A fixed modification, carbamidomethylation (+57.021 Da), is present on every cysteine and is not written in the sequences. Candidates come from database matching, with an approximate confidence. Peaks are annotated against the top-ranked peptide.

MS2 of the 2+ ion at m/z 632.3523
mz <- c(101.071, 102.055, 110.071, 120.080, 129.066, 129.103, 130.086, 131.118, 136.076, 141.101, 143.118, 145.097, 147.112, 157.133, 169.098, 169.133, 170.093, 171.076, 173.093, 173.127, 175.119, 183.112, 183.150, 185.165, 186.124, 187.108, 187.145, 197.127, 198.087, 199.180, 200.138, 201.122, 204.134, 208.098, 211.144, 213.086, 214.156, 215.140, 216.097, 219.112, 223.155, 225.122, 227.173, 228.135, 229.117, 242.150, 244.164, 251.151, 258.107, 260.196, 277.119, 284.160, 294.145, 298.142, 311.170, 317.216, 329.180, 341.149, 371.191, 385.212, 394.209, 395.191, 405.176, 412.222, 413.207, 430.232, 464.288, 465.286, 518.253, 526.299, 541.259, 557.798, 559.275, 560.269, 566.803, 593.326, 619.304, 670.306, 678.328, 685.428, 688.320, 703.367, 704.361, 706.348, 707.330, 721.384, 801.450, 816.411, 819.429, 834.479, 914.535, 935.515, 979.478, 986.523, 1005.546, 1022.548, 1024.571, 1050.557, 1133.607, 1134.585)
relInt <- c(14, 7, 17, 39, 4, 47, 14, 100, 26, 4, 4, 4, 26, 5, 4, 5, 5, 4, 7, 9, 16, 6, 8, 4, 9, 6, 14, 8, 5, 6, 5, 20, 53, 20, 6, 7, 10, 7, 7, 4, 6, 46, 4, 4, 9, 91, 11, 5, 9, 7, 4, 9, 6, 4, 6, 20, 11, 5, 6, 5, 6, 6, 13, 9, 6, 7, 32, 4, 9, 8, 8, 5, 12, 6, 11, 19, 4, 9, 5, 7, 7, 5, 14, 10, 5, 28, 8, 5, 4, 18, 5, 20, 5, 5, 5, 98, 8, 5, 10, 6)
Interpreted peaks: 101.071 -> Q immonium, 102.055 -> E immonium, 120.080 -> F immonium, 129.103 -> y1-H2O, 130.086 -> y1-NH3, 147.112 -> y1, 186.124 -> y2-H2O, 187.108 -> y2-NH3, 187.145 -> int TI-CO, 197.127 -> int TI-H2O, 198.087 -> int QS-H2O, 204.134 -> y2, 214.156 -> a2, 215.140 -> int TI, 216.097 -> int QS, 225.122 -> b2-NH3, 242.150 -> b2, 258.107 -> int QE, 277.119 -> int EF, 311.170 -> b3-H2O, 317.216 -> y3, 329.180 -> b3, 371.191 -> int IQE, 405.176 -> int QEF, 412.222 -> b4-H2O, 413.207 -> b4-NH3, 430.232 -> b4, 464.288 -> y4, 566.803 -> y10-H2O^2+, 593.326 -> y5, 703.367 -> y6-H2O, 704.361 -> y6-NH3, 721.384 -> y6, 834.479 -> y7, 935.515 -> y8, 1022.548 -> y9
Proposed sequence: LQSTIQEFIGK - 99%
Mods: none
Chemical formula: C57H94N14O18
Matched intensity: 57%
Bonds covered: 9 of 10
Observed mass: 1262.690 Da
Residues whose order the peaks leave open: L1-Q2

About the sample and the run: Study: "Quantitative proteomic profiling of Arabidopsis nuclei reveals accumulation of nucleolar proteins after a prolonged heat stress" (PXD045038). The analysed material came from Arabidopsis thaliana. Experimental condition: strain: Col-0; material: seedling nuclei; time: 15-day-old seedlings; medium: MS medium with 1% sucrose; extract: nuclear protein extract. The proteins underwent trypsin digestion. For these measurements the instrument was Q Exactive Plus.